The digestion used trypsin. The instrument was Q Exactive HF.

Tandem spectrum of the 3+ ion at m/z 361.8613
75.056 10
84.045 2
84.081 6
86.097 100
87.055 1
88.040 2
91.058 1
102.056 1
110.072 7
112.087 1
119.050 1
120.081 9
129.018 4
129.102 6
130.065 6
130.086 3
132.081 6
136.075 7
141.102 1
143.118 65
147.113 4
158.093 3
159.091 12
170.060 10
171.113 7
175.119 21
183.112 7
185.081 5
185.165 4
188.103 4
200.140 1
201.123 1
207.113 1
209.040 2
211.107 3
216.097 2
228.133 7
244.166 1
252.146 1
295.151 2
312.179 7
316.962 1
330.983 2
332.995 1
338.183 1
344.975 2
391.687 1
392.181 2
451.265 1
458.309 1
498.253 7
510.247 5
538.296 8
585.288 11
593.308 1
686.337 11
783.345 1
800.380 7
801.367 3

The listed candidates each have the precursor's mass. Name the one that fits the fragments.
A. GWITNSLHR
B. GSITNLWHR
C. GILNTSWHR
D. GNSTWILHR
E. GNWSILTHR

C, that is, GILNTSWHR. In terms of matched b and y ions, the counts are 2 for A, 3 for B, 7 for C, 2 for D and 3 for E.

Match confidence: confident
Fragment assignments: {"imm(L/I)": 86.10, "imm(N)": 87.06, "imm(H)": 110.07, "imm(R-17)": 112.09, "a2": 143.12, "y1-17": 158.09, "imm(W)": 159.09, "b2": 171.11, "y1": 175.12, "internal NT-28": 188.10, "internal LN-28": 200.14, "internal NT": 216.10, "internal LN": 228.13, "y2-17": 295.15, "y2": 312.18, "y6-18^2": 391.69, "y6-17^2": 392.18, "y3": 498.25, "y4": 585.29, "y5": 686.34, "y6": 800.38}